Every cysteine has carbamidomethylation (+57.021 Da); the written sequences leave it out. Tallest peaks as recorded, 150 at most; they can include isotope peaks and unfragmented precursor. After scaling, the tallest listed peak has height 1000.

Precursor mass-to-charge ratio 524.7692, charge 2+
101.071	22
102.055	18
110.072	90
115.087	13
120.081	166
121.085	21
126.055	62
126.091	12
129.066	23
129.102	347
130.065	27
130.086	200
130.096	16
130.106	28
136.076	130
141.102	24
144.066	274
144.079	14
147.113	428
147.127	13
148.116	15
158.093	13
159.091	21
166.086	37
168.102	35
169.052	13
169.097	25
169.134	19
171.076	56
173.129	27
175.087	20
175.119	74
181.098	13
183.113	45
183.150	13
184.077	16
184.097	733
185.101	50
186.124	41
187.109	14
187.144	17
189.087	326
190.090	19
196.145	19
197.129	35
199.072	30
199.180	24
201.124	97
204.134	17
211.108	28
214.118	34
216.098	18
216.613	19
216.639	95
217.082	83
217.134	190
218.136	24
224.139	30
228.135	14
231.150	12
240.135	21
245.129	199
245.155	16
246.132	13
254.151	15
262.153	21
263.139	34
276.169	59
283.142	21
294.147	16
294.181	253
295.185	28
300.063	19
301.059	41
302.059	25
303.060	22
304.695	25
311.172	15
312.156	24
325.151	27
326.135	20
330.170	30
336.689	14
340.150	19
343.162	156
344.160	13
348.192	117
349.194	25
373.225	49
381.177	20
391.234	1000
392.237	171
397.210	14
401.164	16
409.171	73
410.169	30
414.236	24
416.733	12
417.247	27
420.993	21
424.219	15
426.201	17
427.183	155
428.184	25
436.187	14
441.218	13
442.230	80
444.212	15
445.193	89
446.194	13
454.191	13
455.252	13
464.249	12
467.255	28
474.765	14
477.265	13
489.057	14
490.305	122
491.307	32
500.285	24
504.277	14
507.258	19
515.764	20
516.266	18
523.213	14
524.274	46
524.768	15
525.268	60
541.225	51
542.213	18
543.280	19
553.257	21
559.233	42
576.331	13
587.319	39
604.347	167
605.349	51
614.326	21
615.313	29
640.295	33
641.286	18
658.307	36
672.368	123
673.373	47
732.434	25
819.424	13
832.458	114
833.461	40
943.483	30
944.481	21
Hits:
1. DTK(succ)NVPFK | 99%
Elemental formula: C47H73N11O16
Mass error: +0.2 ppm
Protein: Stress-70 protein, mitochondrial (Hspa9, P38647)
Location: 136-143
Measured neutral mass: 1047.524 Da
Peak assignments: {"120.081": "F immonium", "121.085": "F immonium isotope", "129.102": "y1-18", "130.086": "y1-17", "147.113": "y1", "148.116": "y1 isotope", "169.134": "int. VP-28", "186.124": "int. NV-28", "189.087": "a2", "190.090": "a2 isotope", "197.129": "int. VP", "199.072": "b2-18", "214.118": "int. NV", "217.082": "b2", "217.134": "int. PF-28", "218.136": "int. PF-28 isotope", "245.129": "int. PF", "246.132": "int. PF isotope", "276.169": "y2-18", "294.181": "y2", "295.185": "y2 isotope", "311.172": "int. NVP", "343.162": "int. K(succ)N", "373.225": "y3-18", "391.234": "y3", "392.237": "y3 isotope", "416.733": "y6(2+)", "426.201": "int. TK(succ)N-18", "427.183": "b3-18", "428.184": "b3-18 isotope", "442.230": "int. K(succ)NV", "444.212": "int. TK(succ)N", "445.193": "b3", "446.194": "b3 isotope", "467.255": "y7(2+)", "490.305": "y4", "491.307": "y4 isotope", "515.764": "precursor-18(2+)", "516.266": "precursor-18(2+) isotope", "524.768": "precursor(2+)", "541.225": "b4-18", "542.213": "b4-17", "543.280": "int. TK(succ)NV", "559.233": "b4", "587.319": "y5-17", "604.347": "y5", "605.349": "y5 isotope", "640.295": "b5-18", "641.286": "b5-17", "658.307": "b5", "832.458": "y6", "833.461": "y6 isotope"}

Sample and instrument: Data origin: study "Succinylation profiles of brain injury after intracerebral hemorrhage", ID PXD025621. Source organism: Mus musculus. The digest was prepared with trypsin. Instrument and fragmentation method: Q Exactive HF, HCD.